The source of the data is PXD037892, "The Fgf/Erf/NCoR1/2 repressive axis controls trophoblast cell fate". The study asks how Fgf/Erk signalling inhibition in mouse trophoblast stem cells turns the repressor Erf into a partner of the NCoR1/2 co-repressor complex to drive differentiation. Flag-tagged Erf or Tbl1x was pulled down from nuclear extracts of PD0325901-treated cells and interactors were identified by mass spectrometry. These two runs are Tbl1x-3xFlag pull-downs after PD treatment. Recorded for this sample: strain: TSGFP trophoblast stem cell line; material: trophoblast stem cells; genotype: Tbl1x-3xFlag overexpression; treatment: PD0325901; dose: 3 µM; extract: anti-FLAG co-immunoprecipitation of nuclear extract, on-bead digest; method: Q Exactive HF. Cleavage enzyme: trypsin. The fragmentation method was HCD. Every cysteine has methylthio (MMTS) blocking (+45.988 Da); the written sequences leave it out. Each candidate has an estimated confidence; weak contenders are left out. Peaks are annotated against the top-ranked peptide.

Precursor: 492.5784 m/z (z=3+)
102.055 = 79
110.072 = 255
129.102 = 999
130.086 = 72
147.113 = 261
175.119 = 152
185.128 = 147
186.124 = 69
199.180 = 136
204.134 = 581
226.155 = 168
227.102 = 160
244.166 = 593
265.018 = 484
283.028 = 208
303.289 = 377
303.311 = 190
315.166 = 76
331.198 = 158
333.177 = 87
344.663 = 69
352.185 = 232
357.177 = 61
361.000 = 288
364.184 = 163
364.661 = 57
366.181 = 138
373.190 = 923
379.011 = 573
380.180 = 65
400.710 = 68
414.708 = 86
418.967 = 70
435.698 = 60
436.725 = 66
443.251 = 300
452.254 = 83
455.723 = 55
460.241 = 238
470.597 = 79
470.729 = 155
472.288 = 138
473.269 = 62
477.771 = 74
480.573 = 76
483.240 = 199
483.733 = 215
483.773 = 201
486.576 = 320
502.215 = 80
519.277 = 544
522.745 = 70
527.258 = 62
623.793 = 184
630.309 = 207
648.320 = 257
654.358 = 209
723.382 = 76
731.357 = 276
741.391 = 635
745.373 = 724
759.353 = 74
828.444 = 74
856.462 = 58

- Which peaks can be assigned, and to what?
  E immonium at 102.055, y1-H2O at 129.102, y1-NH3 at 130.086, y1 at 147.113, y2-H2O at 186.124, y2 at 204.134, y3-H2O at 315.166, y3 at 333.177, b6-H2O^2 at 357.177, y7-H2O^2 at 364.184, b6^2 at 366.181, y7^2 at 373.190, b7^2 at 414.708, b4 at 473.269, precursor-H2O^3 at 486.576, internal KDEE at 502.215, y5 at 519.277, b9^2 at 522.745, y11^2 at 623.793, y6-H2O at 630.309, y6 at 648.320, b6 at 731.357, y7 at 745.373

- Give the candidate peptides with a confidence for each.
  TKKDEEPESVEGK
Certainty: 0.99

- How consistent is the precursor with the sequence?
  We calculate m/z 492.5790, so the error is -1.2 ppm.

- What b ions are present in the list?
  b4, b6, b7 and b9.

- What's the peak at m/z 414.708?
  At m/z 414.708: b7^2, corresponding to the first 7 residues (TKKDEEP), charge 2+.

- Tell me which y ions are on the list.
  y1, y2, y3, y5, y6, y7 and y11.